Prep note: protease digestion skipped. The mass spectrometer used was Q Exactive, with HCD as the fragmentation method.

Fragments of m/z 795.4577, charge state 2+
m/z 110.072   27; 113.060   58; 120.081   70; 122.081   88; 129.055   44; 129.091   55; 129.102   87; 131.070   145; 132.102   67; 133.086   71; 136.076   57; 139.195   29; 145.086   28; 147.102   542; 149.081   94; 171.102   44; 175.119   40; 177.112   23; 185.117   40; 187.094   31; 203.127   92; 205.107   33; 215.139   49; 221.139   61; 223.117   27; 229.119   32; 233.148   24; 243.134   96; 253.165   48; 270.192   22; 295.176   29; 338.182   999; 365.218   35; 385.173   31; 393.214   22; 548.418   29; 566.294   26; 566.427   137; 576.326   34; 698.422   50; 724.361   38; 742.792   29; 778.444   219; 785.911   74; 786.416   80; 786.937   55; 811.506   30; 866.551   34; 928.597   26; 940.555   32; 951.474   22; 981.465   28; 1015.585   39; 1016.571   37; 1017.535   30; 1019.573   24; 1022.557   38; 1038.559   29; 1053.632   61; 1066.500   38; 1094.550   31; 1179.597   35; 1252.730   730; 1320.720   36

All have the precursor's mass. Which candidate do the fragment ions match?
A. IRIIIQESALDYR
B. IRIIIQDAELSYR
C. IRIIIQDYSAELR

A, sequence IRIIIQESALDYR. Matched b and y fragment ions: 10 for A, 7 for B and 6 for C.

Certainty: 99%
Ions assigned: 136.08: Imm-Y | 175.12: y1+ | 229.12: int LD | 253.17: b2-NH3+ | 270.19: b2+ | 338.18: y2+ | 566.29: y4+ | 724.36: y6+ | 786.94: prec-NH3++ | 866.55: b7+ | 981.47: y8+ | 1094.55: y9+ | 1252.73: b11+ | 1320.72: y11+